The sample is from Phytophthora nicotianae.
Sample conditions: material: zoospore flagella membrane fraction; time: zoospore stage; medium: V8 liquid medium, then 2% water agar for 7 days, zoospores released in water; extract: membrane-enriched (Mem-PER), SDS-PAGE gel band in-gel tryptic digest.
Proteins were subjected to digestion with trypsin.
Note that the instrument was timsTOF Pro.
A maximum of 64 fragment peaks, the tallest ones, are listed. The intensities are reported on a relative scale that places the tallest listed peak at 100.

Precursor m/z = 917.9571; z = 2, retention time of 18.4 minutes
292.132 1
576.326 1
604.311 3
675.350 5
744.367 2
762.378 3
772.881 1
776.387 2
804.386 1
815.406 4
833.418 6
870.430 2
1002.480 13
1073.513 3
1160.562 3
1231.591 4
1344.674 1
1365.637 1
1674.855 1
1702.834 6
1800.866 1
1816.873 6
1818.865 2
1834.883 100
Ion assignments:
y7: 776.387
y9 +PE: 1002.480
y10 +A: 1073.513
y11 +S: 1160.562
y12 +A: 1231.591
y13 +L: 1344.674
b2 +YQ: 292.132
b5 +AQL: 604.311
b6 +A: 675.350
b7 +S: 762.378
b8 +A: 833.418
b16: 1702.834
b7-H2O: 744.367
b8-H2O: 815.406
prec: 1834.883
Proposed peptides: {"YQAQLASAPEGSEEKLN": 0.90}
Calculated mass: 1833.8745 Da
Backbone bonds with an ion: 8 of 16
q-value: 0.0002
Observed mass: 1833.900 Da